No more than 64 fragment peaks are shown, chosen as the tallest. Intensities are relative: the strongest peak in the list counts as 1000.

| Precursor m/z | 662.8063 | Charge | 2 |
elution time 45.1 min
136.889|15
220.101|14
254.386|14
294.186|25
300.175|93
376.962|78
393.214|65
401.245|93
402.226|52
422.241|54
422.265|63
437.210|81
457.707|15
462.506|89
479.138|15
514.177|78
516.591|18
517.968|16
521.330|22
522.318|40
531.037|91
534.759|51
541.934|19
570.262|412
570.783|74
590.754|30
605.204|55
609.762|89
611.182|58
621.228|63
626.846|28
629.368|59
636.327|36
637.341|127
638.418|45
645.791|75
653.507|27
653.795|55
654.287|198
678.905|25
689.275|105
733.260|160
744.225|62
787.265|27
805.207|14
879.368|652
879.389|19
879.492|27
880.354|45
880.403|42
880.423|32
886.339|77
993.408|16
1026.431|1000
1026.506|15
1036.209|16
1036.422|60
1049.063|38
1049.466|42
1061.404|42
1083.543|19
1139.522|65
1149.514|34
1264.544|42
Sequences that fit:
#1 ANLFY[Phospho]DVQFK - 0.99
Elemental formula: C60H86N13O19P | Mass error: +6.0 ppm | Share of listed intensity explained: 53% | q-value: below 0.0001 | Organism: Homo sapiens | Measured neutral mass: 1323.598 Da | Stretches of unproven order: A1-N2, D6-V7, F9-K10
Labelled peaks: 294.186 = y2, 422.241 = y3, 570.262 = y8^2+, 605.204 = internal FY[Phospho]DV, 636.327 = y5, 653.795 = precursor-H2O^2+, 654.287 = precursor-NH3^2+, 689.275 = b5, 787.265 = b6-NH3, 879.368 = y6, 886.339 = b7-NH3, 1026.431 = y7, 1139.522 = y8

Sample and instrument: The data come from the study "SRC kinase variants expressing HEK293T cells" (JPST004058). Taxon: Homo sapiens. Conditions of this sample: strain: HEK293T; material: cell lysate; extract: TiO2 phosphopeptide enrichment. Protease for the digest: trypsin.